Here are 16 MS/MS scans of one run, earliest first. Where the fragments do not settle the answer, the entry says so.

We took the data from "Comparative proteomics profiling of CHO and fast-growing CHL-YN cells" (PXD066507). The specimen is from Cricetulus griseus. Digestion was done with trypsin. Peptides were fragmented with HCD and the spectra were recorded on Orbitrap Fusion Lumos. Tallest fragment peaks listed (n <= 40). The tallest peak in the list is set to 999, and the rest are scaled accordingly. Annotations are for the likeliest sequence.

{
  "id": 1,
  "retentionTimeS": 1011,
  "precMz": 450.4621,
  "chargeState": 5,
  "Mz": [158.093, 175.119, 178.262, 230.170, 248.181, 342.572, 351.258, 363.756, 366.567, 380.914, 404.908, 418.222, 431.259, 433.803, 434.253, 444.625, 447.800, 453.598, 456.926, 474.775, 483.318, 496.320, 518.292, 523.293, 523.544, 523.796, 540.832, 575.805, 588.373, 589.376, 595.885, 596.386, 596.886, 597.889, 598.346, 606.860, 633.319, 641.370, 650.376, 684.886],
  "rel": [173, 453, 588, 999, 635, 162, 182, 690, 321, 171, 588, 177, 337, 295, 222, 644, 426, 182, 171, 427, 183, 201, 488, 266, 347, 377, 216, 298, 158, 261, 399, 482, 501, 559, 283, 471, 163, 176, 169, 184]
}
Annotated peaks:
y1	175.119
y5++	431.259
y6++	474.775
y7++	518.292
y8++	575.805
y9++	633.319
b6+++	366.567
b7++	606.860
b7+++	404.908
b8++	650.376
y1-NH3	158.093
b2-NH3++	363.756
b4-NH3++	447.800
b5-NH3++	483.318
b6-NH3++	540.832
b7-NH3++	598.346
b8-H2O++	641.370
b9-H2O++	684.886
whole tag	230.170
Peptide matches:
- (+229.16)-K(+229.16)RPAADDSSSQNK(+229.16)R selected as M+1 60%

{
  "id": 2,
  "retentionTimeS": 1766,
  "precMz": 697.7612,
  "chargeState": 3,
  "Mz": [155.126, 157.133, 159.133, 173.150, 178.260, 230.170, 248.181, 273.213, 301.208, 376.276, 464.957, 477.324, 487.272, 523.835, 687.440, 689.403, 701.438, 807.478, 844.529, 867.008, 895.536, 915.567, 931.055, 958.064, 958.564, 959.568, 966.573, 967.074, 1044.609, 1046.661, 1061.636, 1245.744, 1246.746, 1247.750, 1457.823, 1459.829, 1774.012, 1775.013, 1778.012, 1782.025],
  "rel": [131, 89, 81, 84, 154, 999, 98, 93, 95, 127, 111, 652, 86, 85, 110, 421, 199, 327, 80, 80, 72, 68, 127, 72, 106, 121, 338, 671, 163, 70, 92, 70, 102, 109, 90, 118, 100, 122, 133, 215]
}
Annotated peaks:
y1	376.276
y2	477.324
y4	689.403
y5	1046.661
y5++	523.835
y7	1246.746
y10++	895.536
b1	301.208
b3	487.272
b4	844.529
b5	915.567
b6	1044.609
b7++	701.438
b9++	807.478
a1	273.213
whole tag	230.170
y7 M+1	1247.750
Peptide matches:
- (+229.16)-AGEK(+229.16)AEK(+229.16)PDTK(+229.16) selected as M+1 99%

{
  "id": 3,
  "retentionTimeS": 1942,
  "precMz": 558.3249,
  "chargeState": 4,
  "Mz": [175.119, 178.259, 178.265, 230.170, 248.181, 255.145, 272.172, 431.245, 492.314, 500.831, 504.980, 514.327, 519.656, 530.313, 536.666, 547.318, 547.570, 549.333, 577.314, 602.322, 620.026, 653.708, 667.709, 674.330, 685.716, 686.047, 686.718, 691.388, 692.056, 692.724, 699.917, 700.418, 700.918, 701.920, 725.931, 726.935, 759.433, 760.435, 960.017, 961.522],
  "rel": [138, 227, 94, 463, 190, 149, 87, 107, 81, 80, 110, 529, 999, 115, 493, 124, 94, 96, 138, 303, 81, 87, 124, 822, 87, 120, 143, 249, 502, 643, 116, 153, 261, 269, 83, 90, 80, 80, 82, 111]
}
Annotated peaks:
y1	175.119
y2	272.172
y7++	514.327
y10+++	519.656
b2	431.245
b4	674.330
b7++	602.322
b11+++	620.026
b12+++	653.708
y2-NH3	255.145
int N(+0.98)GK(+229.16)	530.313
whole tag	230.170
Peptide matches:
- (+229.16)-SNQN(+0.98)GK(+229.16)DLK(+229.16)PSTPR 75%

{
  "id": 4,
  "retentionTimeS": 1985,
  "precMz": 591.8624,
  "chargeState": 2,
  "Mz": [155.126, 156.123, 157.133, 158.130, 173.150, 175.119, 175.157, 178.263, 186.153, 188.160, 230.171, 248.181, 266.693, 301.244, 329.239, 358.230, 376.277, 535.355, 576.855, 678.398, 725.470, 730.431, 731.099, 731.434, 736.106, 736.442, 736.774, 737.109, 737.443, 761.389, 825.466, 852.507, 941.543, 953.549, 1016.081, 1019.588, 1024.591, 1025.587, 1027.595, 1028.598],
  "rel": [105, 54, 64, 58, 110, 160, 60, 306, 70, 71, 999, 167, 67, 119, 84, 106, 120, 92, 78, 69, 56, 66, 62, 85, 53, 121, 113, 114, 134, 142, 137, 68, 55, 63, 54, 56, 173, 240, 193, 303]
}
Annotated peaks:
y1	175.119
b1	329.239
b6	852.507
b5-H2O	737.443
a1	301.244
whole tag	230.171
Peptide matches:
- (+229.16)-VEVTPPRR 15%
- (+229.16)-LTSSSTK(+229.16) selected as M+1 10%
- (+229.16)-TLSSSTK(+229.16) selected as M+1 10%
- (+229.16)-TSLSTSK(+229.16) selected as M+1 10%
More than one sequence is compatible with the scan.

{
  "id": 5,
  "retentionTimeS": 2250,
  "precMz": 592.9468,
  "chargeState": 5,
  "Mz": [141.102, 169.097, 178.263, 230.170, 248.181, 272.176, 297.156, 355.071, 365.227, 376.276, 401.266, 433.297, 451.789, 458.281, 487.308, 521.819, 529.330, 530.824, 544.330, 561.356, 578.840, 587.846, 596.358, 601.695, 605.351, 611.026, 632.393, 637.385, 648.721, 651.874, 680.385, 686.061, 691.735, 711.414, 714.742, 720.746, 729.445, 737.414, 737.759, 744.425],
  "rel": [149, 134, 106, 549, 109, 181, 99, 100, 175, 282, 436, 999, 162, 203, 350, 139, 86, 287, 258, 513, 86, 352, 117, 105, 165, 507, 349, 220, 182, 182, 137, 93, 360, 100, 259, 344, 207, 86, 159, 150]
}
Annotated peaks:
y1	376.276
y2	433.297
y3	561.356
y4	632.393
y5	729.445
y5++	365.227
b3++	401.266
b4++	451.789
b5++	487.308
b6++	530.824
b7++	587.846
b8++	651.874
b9++	680.385
b10++	737.414
b11+++	611.026
b12+++	648.721
b13+++	691.735
b14+++	720.746
b15+++	744.425
y3-NH3	544.330
b6-H2O++	521.819
b7-H2O++	578.840
int AP-CO	141.102
int AP	169.097
int PAQ	297.156
int GNK(+229.16)	529.330
whole tag	230.170
Peptide matches:
- (+229.16)-K(+229.16)VDTASNQGNK(+229.16)LESAPAQGK(+229.16) selected as M+1 99%

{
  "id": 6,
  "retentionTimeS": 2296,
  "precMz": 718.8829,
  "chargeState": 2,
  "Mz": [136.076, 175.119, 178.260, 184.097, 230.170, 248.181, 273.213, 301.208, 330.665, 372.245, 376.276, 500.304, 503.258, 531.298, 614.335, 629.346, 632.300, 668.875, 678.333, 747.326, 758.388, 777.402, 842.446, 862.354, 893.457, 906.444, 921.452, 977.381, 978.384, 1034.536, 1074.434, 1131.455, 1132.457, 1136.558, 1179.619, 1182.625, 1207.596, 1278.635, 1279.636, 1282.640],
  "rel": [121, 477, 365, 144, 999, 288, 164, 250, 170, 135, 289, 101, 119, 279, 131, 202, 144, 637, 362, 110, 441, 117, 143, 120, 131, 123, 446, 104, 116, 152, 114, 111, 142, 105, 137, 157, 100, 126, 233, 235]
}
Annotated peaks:
y1	175.119
y8	1136.558
b1	301.208
b2	372.245
b3	500.304
b4	629.346
b5	758.388
b6	921.452
b7	1034.536
a1	273.213
a6	893.457
immonium Y	136.076
whole tag	230.170
Peptide matches:
- (+229.16)-AAQEEYIK(+100.02)R 90%

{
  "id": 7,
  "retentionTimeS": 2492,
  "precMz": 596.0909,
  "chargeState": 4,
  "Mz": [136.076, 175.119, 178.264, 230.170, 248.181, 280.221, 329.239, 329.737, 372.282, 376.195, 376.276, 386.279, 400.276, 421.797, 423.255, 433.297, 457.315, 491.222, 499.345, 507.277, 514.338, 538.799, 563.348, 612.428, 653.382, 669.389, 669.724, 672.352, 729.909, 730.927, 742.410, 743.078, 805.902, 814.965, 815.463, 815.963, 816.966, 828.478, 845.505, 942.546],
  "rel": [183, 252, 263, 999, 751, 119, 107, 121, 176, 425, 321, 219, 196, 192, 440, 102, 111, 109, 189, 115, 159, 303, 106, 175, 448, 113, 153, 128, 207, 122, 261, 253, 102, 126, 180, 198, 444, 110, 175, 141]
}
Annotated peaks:
y1	175.119
y3	376.195
y4	491.222
y7++	538.799
y13++	805.902
b2++	329.737
b3++	386.279
b4++	421.797
b5++	457.315
b7++	514.338
b9++	653.382
b13+++	669.389
immonium Y	136.076
whole tag	230.170
b13+++ M+1	669.724
Peptide matches:
- (+229.16)-K(+229.16)ALAAGGYDVEK(+229.16)N(+0.98)NSR 98%

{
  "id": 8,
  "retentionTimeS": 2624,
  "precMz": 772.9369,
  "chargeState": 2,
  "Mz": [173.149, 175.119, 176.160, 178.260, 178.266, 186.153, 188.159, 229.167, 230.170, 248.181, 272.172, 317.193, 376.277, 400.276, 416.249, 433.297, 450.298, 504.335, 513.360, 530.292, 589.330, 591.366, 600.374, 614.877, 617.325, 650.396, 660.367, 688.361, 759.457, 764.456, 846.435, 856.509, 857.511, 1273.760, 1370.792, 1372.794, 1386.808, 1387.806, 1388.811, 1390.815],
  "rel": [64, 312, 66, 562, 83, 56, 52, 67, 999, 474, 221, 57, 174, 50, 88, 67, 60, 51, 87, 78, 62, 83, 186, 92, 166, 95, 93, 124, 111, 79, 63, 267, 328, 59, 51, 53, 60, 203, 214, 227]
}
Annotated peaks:
y1	376.277
y2	433.297
y3	504.335
y4	591.366
y6	759.457
y7	856.509
b1	416.249
b2	530.292
b3	617.325
b4	688.361
a3	589.330
a4	660.367
whole tag	230.170
y7 M+1	857.511
Peptide matches:
- (+229.16)-WNSAPPASAGK(+229.16) selected as M+1 99%

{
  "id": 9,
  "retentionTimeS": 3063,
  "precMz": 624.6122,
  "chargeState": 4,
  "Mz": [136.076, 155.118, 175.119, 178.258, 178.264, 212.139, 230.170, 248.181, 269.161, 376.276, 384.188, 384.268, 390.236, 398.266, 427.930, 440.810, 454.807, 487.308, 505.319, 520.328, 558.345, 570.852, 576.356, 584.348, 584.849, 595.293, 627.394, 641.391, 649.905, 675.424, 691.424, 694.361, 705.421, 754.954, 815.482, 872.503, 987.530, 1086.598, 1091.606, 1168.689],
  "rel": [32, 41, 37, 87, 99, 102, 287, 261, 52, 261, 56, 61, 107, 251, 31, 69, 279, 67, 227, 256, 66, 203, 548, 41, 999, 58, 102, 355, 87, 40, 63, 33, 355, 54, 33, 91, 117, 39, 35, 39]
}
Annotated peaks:
y1	376.276
y2	505.319
y3	576.356
y4	675.424
y8	987.530
y9	1086.598
b3++	398.266
b4++	454.807
b5++	520.328
b6	1168.689
b6++	584.849
b6+++	390.236
b7++	641.391
b7+++	427.930
b8++	705.421
b9++	754.954
y2-H2O	487.308
y3-H2O	558.345
y6-H2O	815.482
y7-H2O	872.503
whole tag	230.170
Peptide matches:
- (+229.16)-K(+229.16)AHLMEIQVN(-17.03)GGTVAEK(+229.16) 75%

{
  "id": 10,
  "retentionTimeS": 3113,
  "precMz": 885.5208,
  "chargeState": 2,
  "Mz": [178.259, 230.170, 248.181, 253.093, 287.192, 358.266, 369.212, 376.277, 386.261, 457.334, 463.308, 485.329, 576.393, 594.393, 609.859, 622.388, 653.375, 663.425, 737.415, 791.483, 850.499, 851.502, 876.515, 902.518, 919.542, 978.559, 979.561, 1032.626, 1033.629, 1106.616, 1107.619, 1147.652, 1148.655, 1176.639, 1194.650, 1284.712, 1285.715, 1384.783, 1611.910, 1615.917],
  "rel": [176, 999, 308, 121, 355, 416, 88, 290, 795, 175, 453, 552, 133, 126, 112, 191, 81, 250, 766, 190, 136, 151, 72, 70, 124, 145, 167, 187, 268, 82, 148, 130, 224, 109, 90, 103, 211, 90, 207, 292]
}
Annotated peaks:
y1	376.277
y2	463.308
y3	576.393
y4	663.425
y5	791.483
y6	919.542
y7	1032.626
y8	1147.652
y9	1284.712
b1	287.192
b2	386.261
b3	485.329
b4	622.388
b5	737.415
b6	850.499
b7	978.559
b8	1106.616
y6-NH3	902.518
a2	358.266
a3	457.334
a4	594.393
p-NH3++	876.515
int HD	253.093
whole tag	230.170
b6 M+1	851.502
b7 M+1	979.561
y7 M+1	1033.629
b8 M+1	1107.619
y8 M+1	1148.655
y9 M+1	1285.715
Peptide matches:
- (+229.16)-GVVHDLQQSISK(+229.16) selected as M+1 99%

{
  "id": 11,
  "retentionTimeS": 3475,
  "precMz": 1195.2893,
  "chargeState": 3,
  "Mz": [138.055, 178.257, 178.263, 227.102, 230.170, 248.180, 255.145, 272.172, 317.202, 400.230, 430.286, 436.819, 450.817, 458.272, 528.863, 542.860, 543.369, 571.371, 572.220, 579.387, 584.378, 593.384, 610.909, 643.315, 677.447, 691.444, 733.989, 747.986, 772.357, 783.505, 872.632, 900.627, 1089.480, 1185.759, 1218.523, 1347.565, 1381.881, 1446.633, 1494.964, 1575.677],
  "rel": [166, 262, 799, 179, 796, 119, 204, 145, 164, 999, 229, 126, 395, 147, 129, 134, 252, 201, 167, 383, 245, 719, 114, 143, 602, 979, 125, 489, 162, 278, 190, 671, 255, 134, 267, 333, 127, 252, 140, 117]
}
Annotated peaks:
y2	272.172
y4	400.230
y6	643.315
y7	772.357
y10	1089.480
y11	1218.523
y12	1347.565
y13	1446.633
y14	1575.677
b1	317.202
b2	430.286
b3	543.369
b4	900.627
b4++	450.817
b6++	542.860
b7	1185.759
b7++	593.384
b9	1381.881
b9++	691.444
b10	1494.964
b10++	747.986
b11++	783.505
y2-NH3	255.145
b7-H2O++	584.378
a4	872.632
int PE	227.102
int PESEE	572.220
whole tag	230.170
Peptide matches:
- (+229.16)-SILK(+229.16)PSTPVLAPESEEVEESTEEQDGAPR selected as M+1 99%

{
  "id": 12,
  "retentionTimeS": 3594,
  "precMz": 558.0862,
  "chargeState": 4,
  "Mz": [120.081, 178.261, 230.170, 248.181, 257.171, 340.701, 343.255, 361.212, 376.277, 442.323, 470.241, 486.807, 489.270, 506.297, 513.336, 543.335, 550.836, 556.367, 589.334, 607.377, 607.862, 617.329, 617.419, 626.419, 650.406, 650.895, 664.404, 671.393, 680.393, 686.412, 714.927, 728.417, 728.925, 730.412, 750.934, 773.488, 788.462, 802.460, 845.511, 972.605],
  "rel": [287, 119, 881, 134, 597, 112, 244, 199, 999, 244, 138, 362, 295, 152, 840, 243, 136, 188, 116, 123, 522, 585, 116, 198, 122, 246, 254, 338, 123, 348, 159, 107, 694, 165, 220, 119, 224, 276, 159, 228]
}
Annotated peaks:
y1	376.277
y2	513.336
y2++	257.171
y3	626.419
y4	773.488
b1	343.255
b2	442.323
b3	556.367
b4	671.393
b5	728.417
b7++	607.862
b8++	664.404
b9++	728.925
b10++	802.460
immonium F	120.081
whole tag	230.170
Peptide matches:
- (+229.16)-LVNN(+0.98)GEK(+229.16)LEFLHK(+229.16) 98%

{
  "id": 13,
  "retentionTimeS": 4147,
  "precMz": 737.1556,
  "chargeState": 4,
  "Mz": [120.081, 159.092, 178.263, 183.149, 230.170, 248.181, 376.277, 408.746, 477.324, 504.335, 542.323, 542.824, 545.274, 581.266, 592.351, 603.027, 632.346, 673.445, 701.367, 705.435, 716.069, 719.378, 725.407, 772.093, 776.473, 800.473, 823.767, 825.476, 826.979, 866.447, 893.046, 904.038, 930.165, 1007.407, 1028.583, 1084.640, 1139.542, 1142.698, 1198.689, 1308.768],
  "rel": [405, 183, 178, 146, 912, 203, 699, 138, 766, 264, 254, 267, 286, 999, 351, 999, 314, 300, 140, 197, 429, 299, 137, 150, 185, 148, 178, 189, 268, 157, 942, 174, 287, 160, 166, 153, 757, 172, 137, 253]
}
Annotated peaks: no ion series assigned
Peptide matches: unassigned

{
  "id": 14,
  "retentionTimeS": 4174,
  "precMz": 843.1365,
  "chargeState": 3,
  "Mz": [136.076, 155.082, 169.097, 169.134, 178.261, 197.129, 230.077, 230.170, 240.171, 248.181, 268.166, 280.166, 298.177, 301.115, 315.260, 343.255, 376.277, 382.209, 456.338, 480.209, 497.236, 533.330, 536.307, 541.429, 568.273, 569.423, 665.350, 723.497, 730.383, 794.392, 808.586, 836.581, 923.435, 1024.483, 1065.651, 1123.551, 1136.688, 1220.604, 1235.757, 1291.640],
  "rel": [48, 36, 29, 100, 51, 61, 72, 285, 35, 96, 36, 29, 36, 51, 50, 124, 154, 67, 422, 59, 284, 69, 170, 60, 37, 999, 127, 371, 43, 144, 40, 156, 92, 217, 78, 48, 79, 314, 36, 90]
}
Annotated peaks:
y1	376.277
y2	536.307
y3	665.350
y4	794.392
y5	923.435
y6	1024.483
y7	1123.551
y8	1220.604
y9	1291.640
b1	343.255
b2	456.338
b3	569.423
b5	723.497
b6	836.581
b8	1065.651
b9	1136.688
b10	1235.757
a1	315.260
a3	541.429
a6	808.586
int PG	155.082
int AP	169.097
int PV-CO	169.134
int PV	197.129
int ND	230.077
int IPG	268.166
int PVT-H2O	280.166
int PVT	298.177
int NDA	301.115
int PGIN	382.209
int PGIND	497.236
int PGINDA	568.273
whole tag	230.170
Peptide matches:
- (+229.16)-ILIPGINDAVAPVTEEEC(+57.02)K(+229.16) selected as M+1 99%

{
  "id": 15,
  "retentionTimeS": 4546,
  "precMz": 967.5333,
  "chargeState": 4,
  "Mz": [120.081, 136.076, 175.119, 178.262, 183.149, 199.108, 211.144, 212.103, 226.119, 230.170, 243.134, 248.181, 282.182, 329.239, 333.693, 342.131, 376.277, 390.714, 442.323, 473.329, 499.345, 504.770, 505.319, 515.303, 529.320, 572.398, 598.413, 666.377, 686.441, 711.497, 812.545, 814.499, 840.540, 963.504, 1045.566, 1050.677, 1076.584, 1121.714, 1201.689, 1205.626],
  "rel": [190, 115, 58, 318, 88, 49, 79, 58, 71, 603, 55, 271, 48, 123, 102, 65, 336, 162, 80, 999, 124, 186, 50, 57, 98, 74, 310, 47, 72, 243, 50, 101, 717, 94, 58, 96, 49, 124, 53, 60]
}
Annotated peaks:
y1	376.277
y2	473.329
y3	572.398
y4	686.441
y6	814.499
b1	329.239
b2	442.323
b3	499.345
b4	598.413
b5	711.497
b6	840.540
b8	1050.677
b9	1121.714
a6	812.545
int PL-CO	183.149
int PL	211.144
int LE	243.134
int PLA	282.182
int PED	342.131
int PEDYTK(+229.16)	963.504
immonium F	120.081
immonium Y	136.076
whole tag	230.170
Peptide matches:
- (+229.16)-VIGVLEPLAPEDYTK(+229.16)LEFSDETFGANVPK(+229.16) selected as M+1 90%

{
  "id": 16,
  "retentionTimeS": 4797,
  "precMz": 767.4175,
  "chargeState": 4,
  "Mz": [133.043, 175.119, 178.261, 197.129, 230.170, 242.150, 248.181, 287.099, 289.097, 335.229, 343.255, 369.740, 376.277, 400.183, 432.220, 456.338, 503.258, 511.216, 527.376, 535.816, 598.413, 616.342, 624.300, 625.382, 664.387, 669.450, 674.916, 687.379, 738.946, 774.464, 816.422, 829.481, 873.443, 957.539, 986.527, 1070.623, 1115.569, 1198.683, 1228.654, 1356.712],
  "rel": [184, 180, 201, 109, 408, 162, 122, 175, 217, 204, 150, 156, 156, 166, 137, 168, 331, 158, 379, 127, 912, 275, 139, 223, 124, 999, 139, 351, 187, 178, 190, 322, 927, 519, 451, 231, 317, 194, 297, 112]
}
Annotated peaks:
y1	175.119
y3	432.220
y4	503.258
y5	616.342
y6	687.379
y7	816.422
y8	873.443
y9	986.527
y10	1115.569
y11	1228.654
y12	1356.712
b1	343.255
b2	456.338
b3	527.376
b4	598.413
b5	669.450
b6	829.481
b7	957.539
b8	1070.623
b9	1198.683
int QL	242.150
int N(+0.98)GN	287.099
int C(+57.02)Q	289.097
int LN(+0.98)GN	400.183
immonium C(cam)	133.043
whole tag	230.170
Peptide matches:
- (+229.16)-LLAAAC(+57.02)QLQLN(+0.98)GNLQLELGEALAQER 75%
- (+229.16)-LLAAAC(+57.02)QLQLNGN(+0.98)LQLELGEALAQER 15%